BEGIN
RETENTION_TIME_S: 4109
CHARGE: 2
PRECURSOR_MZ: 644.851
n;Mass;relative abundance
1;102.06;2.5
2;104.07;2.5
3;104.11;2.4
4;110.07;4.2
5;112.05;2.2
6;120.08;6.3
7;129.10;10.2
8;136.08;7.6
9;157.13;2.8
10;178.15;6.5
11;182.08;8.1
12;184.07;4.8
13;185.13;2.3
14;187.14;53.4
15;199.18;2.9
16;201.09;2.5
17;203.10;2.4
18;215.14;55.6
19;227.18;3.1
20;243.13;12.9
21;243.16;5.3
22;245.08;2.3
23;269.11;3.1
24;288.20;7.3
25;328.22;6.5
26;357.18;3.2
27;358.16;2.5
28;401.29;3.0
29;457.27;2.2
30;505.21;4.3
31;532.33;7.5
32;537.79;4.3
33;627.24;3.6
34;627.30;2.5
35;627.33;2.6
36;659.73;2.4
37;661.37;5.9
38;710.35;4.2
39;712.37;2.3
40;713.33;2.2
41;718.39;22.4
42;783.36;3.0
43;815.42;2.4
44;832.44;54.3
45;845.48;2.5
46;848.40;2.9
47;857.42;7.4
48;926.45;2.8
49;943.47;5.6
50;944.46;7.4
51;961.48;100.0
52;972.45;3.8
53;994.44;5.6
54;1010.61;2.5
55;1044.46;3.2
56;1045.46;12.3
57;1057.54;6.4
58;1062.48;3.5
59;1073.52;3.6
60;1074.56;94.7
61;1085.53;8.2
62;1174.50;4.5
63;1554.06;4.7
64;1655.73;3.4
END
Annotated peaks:
* 288.20 = y2+ +RI
* 401.29 = y3+ +I
* 532.33 = y4+ +M
* 661.37 = y5+ +E
* 718.39 = y6+ +G
* 832.44 = y7+ +N
* 961.48 = y8+ +E
* 1074.56 = y9+ +I
* 537.79 = y9++
* 215.14 = b2+ +TL
* 328.22 = b3+ +I
* 457.27 = b4+ +E
* 815.42 = y7-NH3+
* 943.47 = y8-H2O+
* 944.46 = y8-NH3+
* 1057.54 = y9-NH3+
* 187.14 = a2+
* 199.18 = int. LI-CO
* 227.18 = int. LI
* 243.13 = int. IE
* 357.18 = int. IEN
* 102.06 = imm. E
Likeliest peptide: TLIENGEMIRI (prob. 99%)
Modifications: none | Calculated monoisotopic mass: 1287.6857 Da | Bond coverage: 8 of 10 | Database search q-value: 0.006 | Stretches of unproven order: T1-L2, R10-I11

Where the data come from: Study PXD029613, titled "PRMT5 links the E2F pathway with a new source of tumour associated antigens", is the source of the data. The material is from Homo sapiens. Recorded for this sample: strain: HCT116; material: colon cancer cells. These are peptides measured without any protease digest. Recorded on Orbitrap Fusion Lumos.